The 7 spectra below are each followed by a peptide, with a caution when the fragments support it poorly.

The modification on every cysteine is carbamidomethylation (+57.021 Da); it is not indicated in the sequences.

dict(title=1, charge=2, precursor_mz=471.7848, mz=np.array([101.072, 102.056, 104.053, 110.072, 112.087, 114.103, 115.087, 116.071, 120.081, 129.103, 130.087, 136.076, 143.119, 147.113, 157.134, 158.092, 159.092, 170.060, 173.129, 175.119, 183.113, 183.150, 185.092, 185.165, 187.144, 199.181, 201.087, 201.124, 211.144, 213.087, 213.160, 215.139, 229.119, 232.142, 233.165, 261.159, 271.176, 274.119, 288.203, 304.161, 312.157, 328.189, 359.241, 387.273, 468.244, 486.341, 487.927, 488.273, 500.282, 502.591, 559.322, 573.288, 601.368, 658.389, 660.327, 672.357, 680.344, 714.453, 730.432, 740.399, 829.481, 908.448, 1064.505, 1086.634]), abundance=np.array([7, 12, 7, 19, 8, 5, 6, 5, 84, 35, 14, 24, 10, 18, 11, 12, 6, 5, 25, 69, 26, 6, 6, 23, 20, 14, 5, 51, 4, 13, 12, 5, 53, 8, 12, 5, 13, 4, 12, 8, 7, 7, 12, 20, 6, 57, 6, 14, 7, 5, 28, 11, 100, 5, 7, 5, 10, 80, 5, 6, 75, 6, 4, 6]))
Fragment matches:
601.368,y5
714.453,y6
829.481,y7
175.119,y1
486.341,y4
229.119,b2
201.124,a2
185.165,VL-CO internal
387.273,y3
271.176,y2-NH3
213.160,VL internal
288.203,y2
158.092,y1-NH3
112.087,imm R-NH3
328.189,IDV internal
Peptide: LDIDVVLR 99%
Modified residues: none
Mass error: +0.5 ppm
Bonds covered: 7 of 7

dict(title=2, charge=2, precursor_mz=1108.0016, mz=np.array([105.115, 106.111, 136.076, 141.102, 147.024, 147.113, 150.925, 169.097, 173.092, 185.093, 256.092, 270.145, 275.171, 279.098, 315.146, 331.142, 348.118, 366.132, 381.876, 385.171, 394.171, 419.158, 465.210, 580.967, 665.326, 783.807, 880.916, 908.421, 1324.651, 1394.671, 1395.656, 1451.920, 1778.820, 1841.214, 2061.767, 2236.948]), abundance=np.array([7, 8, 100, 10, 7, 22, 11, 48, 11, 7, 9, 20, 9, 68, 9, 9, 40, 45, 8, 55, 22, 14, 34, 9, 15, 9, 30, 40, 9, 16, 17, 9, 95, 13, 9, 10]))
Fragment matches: no ion series assigned
Peptide: unassigned

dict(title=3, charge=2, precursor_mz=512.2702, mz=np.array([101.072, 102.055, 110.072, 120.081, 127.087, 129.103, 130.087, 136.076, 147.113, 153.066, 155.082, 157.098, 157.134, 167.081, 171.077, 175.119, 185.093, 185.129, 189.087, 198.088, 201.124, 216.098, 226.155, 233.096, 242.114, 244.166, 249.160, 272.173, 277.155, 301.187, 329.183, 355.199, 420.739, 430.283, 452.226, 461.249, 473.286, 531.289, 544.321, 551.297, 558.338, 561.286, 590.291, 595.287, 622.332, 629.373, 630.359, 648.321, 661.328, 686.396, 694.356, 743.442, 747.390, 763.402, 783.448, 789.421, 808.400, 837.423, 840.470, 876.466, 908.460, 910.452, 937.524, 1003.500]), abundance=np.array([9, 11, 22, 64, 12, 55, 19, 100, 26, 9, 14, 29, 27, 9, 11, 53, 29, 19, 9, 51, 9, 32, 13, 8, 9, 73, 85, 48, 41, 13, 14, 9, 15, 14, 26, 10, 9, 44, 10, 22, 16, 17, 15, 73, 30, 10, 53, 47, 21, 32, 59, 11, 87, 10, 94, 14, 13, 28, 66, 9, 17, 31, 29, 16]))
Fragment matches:
136.076,imm Y
747.390,y7
249.160,a2
244.166,y2
129.103,y1-H2O
648.321,y6
277.155,b2
910.452,y8
147.113,y1
130.087,y1-NH3
561.286,y5
226.155,y2-H2O
102.055,imm E
355.199,y3-H2O
Peptide: IYVSSTEPK 95%
Modified residues: none
Mass error: -2.5 ppm
Bonds covered: 6 of 8
Protein's organism: Trypanosoma brucei

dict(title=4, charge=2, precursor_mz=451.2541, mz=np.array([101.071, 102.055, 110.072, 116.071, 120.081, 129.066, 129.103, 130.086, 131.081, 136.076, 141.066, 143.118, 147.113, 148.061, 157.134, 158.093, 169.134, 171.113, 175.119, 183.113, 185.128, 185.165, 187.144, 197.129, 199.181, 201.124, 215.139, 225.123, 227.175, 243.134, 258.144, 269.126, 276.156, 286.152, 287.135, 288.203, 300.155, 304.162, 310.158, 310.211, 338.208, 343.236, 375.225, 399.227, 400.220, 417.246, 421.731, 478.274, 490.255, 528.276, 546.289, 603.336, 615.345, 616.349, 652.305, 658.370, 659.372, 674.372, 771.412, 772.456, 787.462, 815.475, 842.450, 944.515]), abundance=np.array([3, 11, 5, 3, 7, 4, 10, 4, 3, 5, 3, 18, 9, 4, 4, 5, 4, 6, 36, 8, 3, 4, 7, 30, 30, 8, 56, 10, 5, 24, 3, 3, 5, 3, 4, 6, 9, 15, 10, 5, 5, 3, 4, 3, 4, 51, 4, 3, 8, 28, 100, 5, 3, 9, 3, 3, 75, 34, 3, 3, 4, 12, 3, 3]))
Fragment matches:
546.289,y4
659.372,y5
215.139,a2
417.246,y3
175.119,y1
199.181,LI-CO internal
528.276,y4-H2O
243.134,b2
304.162,y2
102.055,a1
225.123,b2-H2O
227.175,LI internal
338.208,b3-H2O
158.093,y1-NH3
287.135,y2-NH3
400.220,y3-NH3
772.456,y6
286.152,y2-H2O
Peptide: ELIELER 90% / ELLEIER 10%
These differ only by I and L, which have the same mass.
Modified residues: none
Mass error: +2.2 ppm
Bonds covered: 6 of 6

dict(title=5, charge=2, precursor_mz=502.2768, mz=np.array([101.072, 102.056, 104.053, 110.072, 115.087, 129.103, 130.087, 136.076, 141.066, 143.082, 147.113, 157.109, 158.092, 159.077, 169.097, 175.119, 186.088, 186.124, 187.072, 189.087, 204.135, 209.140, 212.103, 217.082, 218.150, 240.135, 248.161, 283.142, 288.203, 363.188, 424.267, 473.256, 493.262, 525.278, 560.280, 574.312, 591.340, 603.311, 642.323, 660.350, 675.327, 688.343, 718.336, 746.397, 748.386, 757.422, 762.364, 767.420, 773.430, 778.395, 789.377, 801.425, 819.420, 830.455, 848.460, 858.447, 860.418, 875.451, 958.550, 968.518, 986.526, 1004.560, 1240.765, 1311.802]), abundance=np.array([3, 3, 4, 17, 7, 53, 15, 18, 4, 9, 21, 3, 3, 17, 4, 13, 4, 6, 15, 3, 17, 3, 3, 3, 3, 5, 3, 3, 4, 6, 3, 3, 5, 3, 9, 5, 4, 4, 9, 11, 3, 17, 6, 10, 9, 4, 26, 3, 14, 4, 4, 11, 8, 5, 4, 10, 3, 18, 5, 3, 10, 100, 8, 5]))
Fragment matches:
762.364,y6
875.451,y7
175.119,y1
288.203,y2
102.056,imm E
158.092,y1-NH3
157.109,y1-H2O
675.327,y5
Peptide: KLSEEELR 90%
Modified residues: none
Mass error: +4.5 ppm
Bonds covered: 5 of 7
Protein's organism: Trypanosoma brucei

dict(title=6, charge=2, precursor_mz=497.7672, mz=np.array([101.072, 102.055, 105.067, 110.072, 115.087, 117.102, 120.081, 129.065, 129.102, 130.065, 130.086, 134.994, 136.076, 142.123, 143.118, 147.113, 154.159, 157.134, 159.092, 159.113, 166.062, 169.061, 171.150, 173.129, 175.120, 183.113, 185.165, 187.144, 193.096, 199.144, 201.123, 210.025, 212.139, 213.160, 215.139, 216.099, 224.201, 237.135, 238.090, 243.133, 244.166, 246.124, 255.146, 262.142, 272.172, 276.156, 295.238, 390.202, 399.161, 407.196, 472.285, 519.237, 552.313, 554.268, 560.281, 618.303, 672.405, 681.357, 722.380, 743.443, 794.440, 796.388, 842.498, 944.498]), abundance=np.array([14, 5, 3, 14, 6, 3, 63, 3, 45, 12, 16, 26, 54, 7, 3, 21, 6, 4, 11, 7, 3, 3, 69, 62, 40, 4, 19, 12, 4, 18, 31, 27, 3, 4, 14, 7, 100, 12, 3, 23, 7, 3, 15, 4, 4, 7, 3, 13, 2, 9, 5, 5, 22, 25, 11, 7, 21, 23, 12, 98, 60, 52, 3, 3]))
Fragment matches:
171.150,a2
120.081,imm F
796.388,y6
129.102,y1-H2O
554.268,y4
147.113,y1
199.144,b2
130.086,y1-NH3
390.202,LEF internal
407.196,y3
276.156,y2
102.055,imm E
Peptide: VVLEFMEK 80% / none of these 20%

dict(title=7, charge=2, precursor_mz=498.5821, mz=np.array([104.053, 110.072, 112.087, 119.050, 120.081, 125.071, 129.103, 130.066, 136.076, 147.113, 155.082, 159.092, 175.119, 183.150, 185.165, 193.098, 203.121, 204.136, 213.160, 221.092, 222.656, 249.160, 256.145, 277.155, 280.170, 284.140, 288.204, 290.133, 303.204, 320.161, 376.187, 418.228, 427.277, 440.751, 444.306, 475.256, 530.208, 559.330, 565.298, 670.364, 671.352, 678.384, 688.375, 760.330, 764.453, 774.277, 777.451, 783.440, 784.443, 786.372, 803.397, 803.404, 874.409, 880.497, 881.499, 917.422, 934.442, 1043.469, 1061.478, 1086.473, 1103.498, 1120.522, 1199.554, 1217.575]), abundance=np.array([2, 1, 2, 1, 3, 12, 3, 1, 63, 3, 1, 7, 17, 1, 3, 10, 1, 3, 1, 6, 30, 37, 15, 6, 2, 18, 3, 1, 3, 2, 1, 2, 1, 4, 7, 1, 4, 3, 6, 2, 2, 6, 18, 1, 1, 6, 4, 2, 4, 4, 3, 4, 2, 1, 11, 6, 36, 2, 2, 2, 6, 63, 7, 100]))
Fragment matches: no ion series assigned
Peptide: unknown

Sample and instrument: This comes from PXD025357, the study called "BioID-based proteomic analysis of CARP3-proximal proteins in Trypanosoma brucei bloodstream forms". The sample material stems from Trypanosoma brucei. The protease here was trypsin. Spectrometer: Q Exactive. The software merged each recognised isotope cluster into one peak at charge 1.